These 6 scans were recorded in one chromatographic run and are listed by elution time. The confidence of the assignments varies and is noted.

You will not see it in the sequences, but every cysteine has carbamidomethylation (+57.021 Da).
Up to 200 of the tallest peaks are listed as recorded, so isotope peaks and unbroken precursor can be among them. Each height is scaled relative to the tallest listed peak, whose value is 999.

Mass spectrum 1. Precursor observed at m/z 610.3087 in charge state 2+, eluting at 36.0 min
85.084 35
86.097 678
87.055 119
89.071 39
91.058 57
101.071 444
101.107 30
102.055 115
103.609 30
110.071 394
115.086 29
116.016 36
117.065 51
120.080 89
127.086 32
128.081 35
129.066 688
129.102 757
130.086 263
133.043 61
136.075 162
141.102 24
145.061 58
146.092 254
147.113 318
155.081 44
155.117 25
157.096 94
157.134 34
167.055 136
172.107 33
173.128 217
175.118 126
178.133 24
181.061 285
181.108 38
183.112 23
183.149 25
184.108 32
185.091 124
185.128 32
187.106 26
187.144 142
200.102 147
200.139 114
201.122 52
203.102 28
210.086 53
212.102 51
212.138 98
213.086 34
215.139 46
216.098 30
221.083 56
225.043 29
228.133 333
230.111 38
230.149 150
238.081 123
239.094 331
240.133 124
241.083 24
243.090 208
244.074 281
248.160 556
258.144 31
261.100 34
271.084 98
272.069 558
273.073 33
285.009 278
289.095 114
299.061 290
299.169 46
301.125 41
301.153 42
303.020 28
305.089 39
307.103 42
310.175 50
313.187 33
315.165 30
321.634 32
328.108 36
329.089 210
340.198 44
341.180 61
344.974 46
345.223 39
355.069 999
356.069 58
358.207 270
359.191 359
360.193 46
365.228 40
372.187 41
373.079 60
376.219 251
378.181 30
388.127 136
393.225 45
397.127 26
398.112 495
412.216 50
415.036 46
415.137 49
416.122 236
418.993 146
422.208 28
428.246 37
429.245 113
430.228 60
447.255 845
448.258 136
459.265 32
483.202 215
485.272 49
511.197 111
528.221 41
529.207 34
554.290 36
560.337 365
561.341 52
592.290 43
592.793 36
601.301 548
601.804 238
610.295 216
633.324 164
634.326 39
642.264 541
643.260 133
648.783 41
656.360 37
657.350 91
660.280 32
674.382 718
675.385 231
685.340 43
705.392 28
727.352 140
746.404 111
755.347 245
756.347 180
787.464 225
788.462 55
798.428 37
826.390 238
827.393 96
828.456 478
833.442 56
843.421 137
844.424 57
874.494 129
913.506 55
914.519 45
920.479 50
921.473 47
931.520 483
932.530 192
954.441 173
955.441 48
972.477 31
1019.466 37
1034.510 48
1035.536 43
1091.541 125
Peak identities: 175.118 y1+ +R | 459.265 y4+ +GLN | 633.324 y6+ +SS | 746.404 y7+ +I | 833.442 y8+ +S | 920.479 y9+ +S | 1034.510 y10+ +N | 185.091 b2+ +SP | 157.096 a2+ | 601.301 p-NH3++ | 86.097 L/I immonium | 87.055 N immonium | 601.804 p-NH3++ isotope | 634.326 y6+ isotope
Possible sequences:
- SPNSSISSGLNR at M+1 (0.80)

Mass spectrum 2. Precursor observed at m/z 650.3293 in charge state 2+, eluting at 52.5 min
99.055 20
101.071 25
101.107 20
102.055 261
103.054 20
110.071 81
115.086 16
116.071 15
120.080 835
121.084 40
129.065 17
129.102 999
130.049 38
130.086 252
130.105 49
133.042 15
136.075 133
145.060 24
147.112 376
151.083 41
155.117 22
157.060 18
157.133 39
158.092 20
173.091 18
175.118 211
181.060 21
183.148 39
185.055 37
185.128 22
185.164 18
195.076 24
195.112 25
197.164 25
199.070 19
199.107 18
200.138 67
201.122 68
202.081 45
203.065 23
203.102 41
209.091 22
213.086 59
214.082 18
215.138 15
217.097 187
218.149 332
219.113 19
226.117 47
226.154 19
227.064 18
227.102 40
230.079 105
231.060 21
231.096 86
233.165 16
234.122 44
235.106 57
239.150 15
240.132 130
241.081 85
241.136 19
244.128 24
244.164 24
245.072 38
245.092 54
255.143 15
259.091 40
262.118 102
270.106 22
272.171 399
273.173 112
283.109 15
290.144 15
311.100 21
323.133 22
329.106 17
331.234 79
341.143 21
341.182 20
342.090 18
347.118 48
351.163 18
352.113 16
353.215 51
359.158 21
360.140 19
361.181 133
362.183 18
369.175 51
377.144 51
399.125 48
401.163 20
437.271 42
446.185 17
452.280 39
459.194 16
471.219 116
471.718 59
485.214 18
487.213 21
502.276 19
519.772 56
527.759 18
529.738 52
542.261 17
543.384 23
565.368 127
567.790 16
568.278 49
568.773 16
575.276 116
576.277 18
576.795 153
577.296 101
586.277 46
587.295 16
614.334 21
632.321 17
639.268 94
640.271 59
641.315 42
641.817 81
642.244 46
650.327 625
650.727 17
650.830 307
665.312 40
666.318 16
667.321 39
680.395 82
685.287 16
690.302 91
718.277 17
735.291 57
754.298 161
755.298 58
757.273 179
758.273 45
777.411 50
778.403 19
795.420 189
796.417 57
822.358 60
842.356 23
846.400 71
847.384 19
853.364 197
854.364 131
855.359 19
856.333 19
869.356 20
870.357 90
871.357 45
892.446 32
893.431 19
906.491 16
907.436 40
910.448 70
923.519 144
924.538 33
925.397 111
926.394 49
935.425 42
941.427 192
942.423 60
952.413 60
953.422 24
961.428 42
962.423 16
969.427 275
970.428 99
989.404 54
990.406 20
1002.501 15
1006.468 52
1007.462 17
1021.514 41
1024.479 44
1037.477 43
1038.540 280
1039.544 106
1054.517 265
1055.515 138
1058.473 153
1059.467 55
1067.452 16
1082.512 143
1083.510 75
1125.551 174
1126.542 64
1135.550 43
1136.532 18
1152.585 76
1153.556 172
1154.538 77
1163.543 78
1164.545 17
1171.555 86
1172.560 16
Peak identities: 147.112 y1+ +K | 218.149 y2+ +A | 331.234 y3+ +I | 543.384 y5+ +IV | 680.395 y6+ +D[+21.9819] | 795.420 y7+ +D | 923.519 y8+ +K | 1038.540 y9+ +D | 519.772 y9++ | 1152.585 y10+ +N | 576.795 y10++ | 262.118 b2+ +FN | 377.144 b3+ +D | 757.273 b6+ +KDD[+21.9819] | 870.357 b7+ +I | 969.427 b8+ +V | 485.214 b8++ | 1082.512 b9+ +I | 1153.556 b10+ +A | 129.102 y1-H2O+ | 130.086 y1-NH3+ | 200.138 y2-H2O+ | 201.122 y2-NH3+ | 777.411 y7-H2O+ | 906.491 y8-NH3+ | 1021.514 y9-NH3+ | 567.790 y10-H2O++ | 245.092 b2-NH3+ | 568.278 b10-H2O++ | 234.122 a2+ | 941.427 a8+ | 1054.517 a9+ | 1125.551 a10+ | 641.817 p-NH3++ | 650.327 p++ | 359.158 int DKD | 101.107 K immonium | 120.080 F immonium | 121.084 F immonium isotope | 130.105 y1-H2O+ isotope | 577.296 y10++ isotope | 650.830 p++ isotope | 758.273 b6+ isotope | 796.417 y7+ isotope | 871.357 b7+ isotope | 942.423 a8+ isotope | 970.428 b8+ isotope | 1039.544 y9+ isotope | 1055.515 a9+ isotope | 1083.510 b9+ isotope
Possible sequences:
- FNDKDDIVIAK with a sodium ion in place of a proton (+21.982 Da) (unlocalised) (0.90)

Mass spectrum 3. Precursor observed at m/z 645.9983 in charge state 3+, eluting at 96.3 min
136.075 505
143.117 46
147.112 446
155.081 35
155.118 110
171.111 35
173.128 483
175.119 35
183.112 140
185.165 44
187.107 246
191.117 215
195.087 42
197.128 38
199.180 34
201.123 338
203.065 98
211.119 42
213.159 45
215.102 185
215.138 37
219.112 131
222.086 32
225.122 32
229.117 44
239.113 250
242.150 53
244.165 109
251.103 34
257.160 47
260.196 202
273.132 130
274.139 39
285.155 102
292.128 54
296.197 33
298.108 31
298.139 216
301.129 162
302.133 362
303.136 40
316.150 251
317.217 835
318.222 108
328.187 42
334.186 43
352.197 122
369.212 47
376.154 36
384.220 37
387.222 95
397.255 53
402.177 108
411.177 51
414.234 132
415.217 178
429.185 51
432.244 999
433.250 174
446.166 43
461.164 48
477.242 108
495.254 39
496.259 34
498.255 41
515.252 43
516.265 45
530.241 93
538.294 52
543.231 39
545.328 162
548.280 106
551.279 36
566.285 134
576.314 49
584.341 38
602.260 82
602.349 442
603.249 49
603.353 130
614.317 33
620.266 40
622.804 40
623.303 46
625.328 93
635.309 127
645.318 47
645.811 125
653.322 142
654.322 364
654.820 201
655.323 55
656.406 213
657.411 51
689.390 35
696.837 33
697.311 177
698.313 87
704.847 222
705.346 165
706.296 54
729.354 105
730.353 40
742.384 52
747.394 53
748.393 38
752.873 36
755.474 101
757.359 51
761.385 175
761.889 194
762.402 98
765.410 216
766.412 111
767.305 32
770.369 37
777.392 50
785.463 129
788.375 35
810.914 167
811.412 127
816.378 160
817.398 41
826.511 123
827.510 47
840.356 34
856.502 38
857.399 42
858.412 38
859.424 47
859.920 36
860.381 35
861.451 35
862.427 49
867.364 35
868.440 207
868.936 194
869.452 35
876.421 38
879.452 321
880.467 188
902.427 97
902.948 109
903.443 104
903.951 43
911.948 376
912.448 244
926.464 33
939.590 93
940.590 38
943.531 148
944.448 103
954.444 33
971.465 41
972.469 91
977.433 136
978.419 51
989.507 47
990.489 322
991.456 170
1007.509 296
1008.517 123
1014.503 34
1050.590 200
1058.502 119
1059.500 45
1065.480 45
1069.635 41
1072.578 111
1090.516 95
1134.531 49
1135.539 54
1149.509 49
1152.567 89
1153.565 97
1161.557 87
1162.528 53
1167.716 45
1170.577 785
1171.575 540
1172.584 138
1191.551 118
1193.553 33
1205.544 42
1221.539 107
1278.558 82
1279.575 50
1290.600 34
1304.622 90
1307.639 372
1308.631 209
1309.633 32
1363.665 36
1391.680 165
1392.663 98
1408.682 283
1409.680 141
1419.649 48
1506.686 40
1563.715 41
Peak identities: 147.112 y1+ +K | 260.196 y2+ +L | 317.217 y3+ +G | 432.244 y4+ +N[+0.9840] | 545.328 y5+ +L | 602.349 y6+ +G | 765.410 y7+ +Y | 879.452 y8+ +N | 1007.509 y9+ +Q | 1170.577 y10+ +Y | 1307.639 y11+ +H | 654.322 y11++ | 1408.682 y12+ +T | 704.847 y12++ | 761.385 y13++ +L | 810.914 y14++ +V | 868.440 y15++ +D | 911.948 y16++ +S | 201.123 b2+ +LS | 316.150 b3+ +D | 415.217 b4+ +V | 752.873 b13++ | 414.234 y4-H2O+ | 862.427 y8-NH3+ | 990.489 y9-NH3+ | 1290.600 y11-NH3+ | 859.424 y15-H2O++ | 902.948 y16-H2O++ | 183.112 b2-H2O+ | 298.139 b3-H2O+ | 1153.565 b10-H2O+ | 173.128 a2+ | 387.222 a4+ | 143.117 int GL-CO | 171.111 int GL | 185.165 int VL-CO | 187.107 int DV-CO | 197.128 int LT-H2O | 203.065 int SD | 211.119 int TH-CO | 213.159 int VL | 215.102 int DV | 215.138 int LT | 229.117 int LN[+0.9840] | 239.113 int TH | 273.132 int HY-CO | 292.128 int YQ | 301.129 int HY | 302.133 int SDV | 328.187 int DVL | 334.186 int LTH-H2O | 352.197 int LTH | 402.177 int THY | 429.185 int HYQ | 543.231 int HYQN | 136.075 Y immonium | 274.139 int HY-CO isotope | 303.136 int SDV isotope | 318.222 y3+ isotope | 433.250 y4+ isotope | 603.353 y6+ isotope | 654.820 y11++ isotope | 655.323 y11++ 2nd isotope | 705.346 y12++ isotope | 761.889 y13++ isotope | 766.412 y7+ isotope | 811.412 y14++ isotope | 859.920 y15-H2O++ isotope | 868.936 y15++ isotope | 903.443 y16-H2O++ isotope | 903.951 y16-H2O++ 2nd isotope | 912.448 y16++ isotope | 1008.517 y9+ isotope | 1171.575 y10+ isotope | 1172.584 y10+ 2nd isotope | 1308.631 y11+ isotope | 1309.633 y11+ 2nd isotope | 1409.680 y12+ isotope
Possible sequences:
- LSDVLTHYQNYGLN[+0.9840]GLK (0.99)

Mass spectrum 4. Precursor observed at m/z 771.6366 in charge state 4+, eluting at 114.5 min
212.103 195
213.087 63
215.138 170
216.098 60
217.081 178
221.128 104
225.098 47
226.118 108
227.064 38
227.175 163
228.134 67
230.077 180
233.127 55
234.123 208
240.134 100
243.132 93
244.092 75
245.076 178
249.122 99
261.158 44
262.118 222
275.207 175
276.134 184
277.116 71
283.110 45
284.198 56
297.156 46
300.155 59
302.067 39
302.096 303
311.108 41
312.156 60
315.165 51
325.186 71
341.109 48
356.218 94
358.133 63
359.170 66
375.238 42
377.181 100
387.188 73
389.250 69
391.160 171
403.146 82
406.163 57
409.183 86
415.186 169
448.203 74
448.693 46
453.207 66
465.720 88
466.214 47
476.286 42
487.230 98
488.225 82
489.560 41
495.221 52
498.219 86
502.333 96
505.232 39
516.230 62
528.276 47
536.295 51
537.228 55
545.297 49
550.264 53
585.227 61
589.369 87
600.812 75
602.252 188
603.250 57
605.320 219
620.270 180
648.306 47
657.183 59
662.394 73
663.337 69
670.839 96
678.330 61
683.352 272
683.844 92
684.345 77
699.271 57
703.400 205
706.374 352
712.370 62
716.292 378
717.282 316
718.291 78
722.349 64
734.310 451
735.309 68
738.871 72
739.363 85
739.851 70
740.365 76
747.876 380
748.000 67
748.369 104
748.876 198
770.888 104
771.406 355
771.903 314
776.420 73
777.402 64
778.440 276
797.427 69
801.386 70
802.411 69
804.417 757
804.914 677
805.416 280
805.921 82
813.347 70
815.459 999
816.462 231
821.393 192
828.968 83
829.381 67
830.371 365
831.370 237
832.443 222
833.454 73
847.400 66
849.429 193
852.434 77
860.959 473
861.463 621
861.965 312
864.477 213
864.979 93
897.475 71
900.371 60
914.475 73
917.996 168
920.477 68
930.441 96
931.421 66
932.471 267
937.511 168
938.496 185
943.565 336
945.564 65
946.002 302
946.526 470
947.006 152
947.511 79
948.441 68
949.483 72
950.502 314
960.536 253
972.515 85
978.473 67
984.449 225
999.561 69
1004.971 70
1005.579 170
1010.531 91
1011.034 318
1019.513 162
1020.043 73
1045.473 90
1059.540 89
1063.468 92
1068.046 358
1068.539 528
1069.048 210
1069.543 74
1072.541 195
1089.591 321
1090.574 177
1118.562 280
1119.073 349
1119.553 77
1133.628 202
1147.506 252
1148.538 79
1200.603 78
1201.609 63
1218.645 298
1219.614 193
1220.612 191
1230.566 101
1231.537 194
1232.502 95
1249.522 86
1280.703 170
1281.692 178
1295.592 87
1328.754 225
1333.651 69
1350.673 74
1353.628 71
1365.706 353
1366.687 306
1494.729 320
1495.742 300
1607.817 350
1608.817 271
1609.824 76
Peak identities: 275.207 y2+ +KK | 389.250 y3+ +N | 502.333 y4+ +I | 589.369 y5+ +S | 703.400 y6+ +N | 832.443 y7+ +E | 960.536 y8+ +K | 1089.591 y9+ +E | 545.297 y9++ | 1218.645 y10+ +E | 1365.706 y11+ +F | 683.352 y11++ | 1494.729 y12+ +E | 747.876 y12++ | 1607.817 y13+ +L | 804.417 y13++ | 860.959 y14++ +I | 946.002 y16++ +GL | 1010.531 y17++ +E | 1068.046 y18++ +D | 712.370 y18+++ | 1118.562 y19++ +T | 377.181 b3+ +QTF | 505.232 b4+ +Q | 620.270 b5+ +D | 734.310 b6+ +N | 847.400 b7+ +L | 948.441 b8+ +T | 1063.468 b9+ +D | 1249.522 b11+ +EG | 1072.541 y9-NH3+ | 536.295 y9-H2O++ | 1200.603 y10-H2O+ | 600.812 y10-H2O++ | 738.871 y12-H2O++ | 739.363 y12-NH3++ | 852.434 y14-NH3++ | 937.511 y16-NH3++ | 1059.540 y18-NH3++ | 212.103 b2-H2O+ | 213.087 b2-NH3+ | 359.170 b3-H2O+ | 487.230 b4-H2O+ | 602.252 b5-H2O+ | 716.292 b6-H2O+ | 717.282 b6-NH3+ | 829.381 b7-H2O+ | 830.371 b7-NH3+ | 930.441 b8-H2O+ | 931.421 b8-NH3+ | 1045.473 b9-H2O+ | 1231.537 b11-H2O+ | 1232.502 b11-NH3+ | 215.138 int LT | 216.098 int QD-CO | 217.081 int TD | 221.128 int TF-CO | 227.064 int DE-H2O | 227.175 int LI | 228.134 int NL | 230.077 int DN | 243.132 int LE | 244.092 int QD | 245.076 int DE | 249.122 int TF | 276.134 int FQ | 277.116 int EF | 284.198 int GLI | 297.156 int NSI-H2O | 300.155 int EGL | 302.096 int DEG | 315.165 int NSI | 356.218 int ILE | 358.133 int QDN | 387.188 int EEK | 391.160 int FQD | 403.146 int TDEG | 406.163 int EFE | 516.230 int EEKE | 603.250 b5-H2O+ isotope | 718.291 b6-NH3+ isotope | 735.309 b6+ isotope | 804.914 y13++ isotope | 805.416 y13++ 2nd isotope | 805.921 y13++ 3rd isotope | 831.370 b7-NH3+ isotope | 833.454 y7+ isotope | 861.463 y14++ isotope | 861.965 y14++ 2nd isotope | 1011.034 y17++ isotope | 1068.539 y18++ isotope | 1069.048 y18++ 2nd isotope | 1069.543 y18++ 3rd isotope | 1119.073 y19++ isotope | 1201.609 y10-H2O+ isotope | 1495.742 y12+ isotope | 1608.817 y13+ isotope | 1609.824 y13+ 2nd isotope
Possible sequences:
- QTFQDNLTDEGLILEFEEKENSINKK at M+1 (0.99)

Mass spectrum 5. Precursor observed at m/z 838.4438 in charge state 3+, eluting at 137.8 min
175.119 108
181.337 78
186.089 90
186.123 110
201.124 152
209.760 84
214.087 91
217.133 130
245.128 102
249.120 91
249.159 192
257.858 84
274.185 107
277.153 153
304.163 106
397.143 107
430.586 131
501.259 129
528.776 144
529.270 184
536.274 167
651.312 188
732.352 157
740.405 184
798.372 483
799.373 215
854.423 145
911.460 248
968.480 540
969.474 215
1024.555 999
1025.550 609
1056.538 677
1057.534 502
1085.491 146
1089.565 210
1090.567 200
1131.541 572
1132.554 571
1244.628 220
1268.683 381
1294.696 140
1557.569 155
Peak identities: 536.274 y4+ | 651.312 y5+ +D | 798.372 y6+ +F | 911.460 y7+ +I | 968.480 y8+ +G | 1131.541 y9+ +Y | 1244.628 y10+ +I | 277.153 b2+ +LY | 740.405 b6+ | 1024.555 b9+ +VAN | 1268.683 b11+ +PF | 249.159 a2+ | 186.089 int AN | 217.133 int PF-CO | 245.128 int PF | 799.373 y6+ isotope | 1025.550 b9+ isotope
Possible sequences:
- LYLVNHVANPFIYGIFDNQFK at M+1 (0.90)

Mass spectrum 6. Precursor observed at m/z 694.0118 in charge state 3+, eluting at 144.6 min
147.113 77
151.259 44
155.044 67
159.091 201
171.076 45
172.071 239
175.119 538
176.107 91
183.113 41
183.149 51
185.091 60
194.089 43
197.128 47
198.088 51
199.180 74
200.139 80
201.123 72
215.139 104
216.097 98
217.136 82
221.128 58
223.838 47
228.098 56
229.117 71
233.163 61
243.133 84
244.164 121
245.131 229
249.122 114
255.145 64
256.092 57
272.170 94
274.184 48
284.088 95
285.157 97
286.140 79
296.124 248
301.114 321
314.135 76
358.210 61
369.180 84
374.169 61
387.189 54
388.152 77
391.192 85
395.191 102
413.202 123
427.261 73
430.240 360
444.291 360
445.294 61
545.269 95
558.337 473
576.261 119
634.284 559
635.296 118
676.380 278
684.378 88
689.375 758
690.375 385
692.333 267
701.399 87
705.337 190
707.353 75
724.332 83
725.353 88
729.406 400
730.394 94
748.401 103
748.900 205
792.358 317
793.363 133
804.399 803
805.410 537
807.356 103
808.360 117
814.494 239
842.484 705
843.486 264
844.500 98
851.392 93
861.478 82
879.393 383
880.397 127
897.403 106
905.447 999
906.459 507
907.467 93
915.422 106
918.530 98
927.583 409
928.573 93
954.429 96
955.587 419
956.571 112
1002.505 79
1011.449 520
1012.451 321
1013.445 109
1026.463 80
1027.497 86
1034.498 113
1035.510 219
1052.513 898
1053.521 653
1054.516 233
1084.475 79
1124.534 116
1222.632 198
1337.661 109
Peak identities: 175.119 y1+ +R | 274.184 y2+ +V | 444.291 y4+ +GL | 558.337 y5+ +N | 689.375 y6+ +M | 804.399 y7+ +D | 905.447 y8+ +T | 1052.513 y9+ +F | 1222.632 y11+ +GI | 1337.661 y12+ +D | 172.071 b2+ +GN | 301.114 b3+ +E | 1027.497 b10+ | 427.261 y4-NH3+ | 1034.498 y9-H2O+ | 1002.505 y18-H2O++ | 155.044 b2-NH3+ | 284.088 b3-NH3+ | 725.353 b7-NH3+ | 897.403 b9-NH3+ | 285.157 int NGL | 286.140 int IDG | 445.294 y4+ isotope | 690.375 y6+ isotope | 1053.521 y9+ isotope | 1054.516 y9+ 2nd isotope
Possible sequences:
- GNELTNIDGIFTDMNGLVR at M+1 (0.98)

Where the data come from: Sample organism: Mytilus edulis. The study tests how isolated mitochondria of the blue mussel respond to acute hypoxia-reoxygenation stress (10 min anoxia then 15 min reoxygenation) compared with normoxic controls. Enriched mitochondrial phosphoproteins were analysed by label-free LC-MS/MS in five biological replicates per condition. Conditions of this sample: material: digestive gland mitochondria; extract: phosphoprotein enrichment; treatment: normoxic control. The proteins underwent trypsin digestion. Instrument | Q Exactive.